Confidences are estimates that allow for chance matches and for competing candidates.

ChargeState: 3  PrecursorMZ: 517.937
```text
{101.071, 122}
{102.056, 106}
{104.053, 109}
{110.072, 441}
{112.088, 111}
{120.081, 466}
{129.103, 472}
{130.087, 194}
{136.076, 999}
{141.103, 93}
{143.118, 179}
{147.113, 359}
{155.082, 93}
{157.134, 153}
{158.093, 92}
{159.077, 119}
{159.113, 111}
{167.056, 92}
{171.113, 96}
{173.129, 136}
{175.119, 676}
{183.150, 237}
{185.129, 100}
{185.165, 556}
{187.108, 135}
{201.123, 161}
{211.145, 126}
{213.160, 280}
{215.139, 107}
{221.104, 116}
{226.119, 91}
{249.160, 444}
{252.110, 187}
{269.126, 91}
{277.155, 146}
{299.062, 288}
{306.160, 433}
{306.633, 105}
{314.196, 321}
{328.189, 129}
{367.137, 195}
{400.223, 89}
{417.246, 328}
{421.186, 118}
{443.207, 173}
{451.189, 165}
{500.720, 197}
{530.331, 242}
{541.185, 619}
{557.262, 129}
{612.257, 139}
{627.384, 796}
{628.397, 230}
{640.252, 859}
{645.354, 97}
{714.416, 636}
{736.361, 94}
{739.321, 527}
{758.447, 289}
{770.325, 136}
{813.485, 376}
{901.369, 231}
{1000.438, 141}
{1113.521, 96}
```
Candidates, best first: {"[Carbamyl]-NHDMVVVSPILER": "high, 99%"}
Calculated mass: 1550.7875 Da | Matched intensity: 40% | Cleavages seen: 8 of 12 | Taxon: Homo sapiens
Peaks accounted for: b(5) 640.252 | y(5) 627.384 | y(1) 175.119 | y(6) 714.416 | b(4) 541.185 | b(6) 739.321 | H immonium 110.072 | y(7) 813.485 | y(3) 417.246 | y(5)^2 314.196 | y(4) 530.331 | a(5) 612.257 | R-17 immonium 112.088 | M immonium 104.053 | E immonium 102.056 | y(1)-17 158.093 | y(3)-17 400.223

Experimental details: The sample was sourced from Homo sapiens. Proteins were digested with trypsin. Fragmentation was carried out by HCD.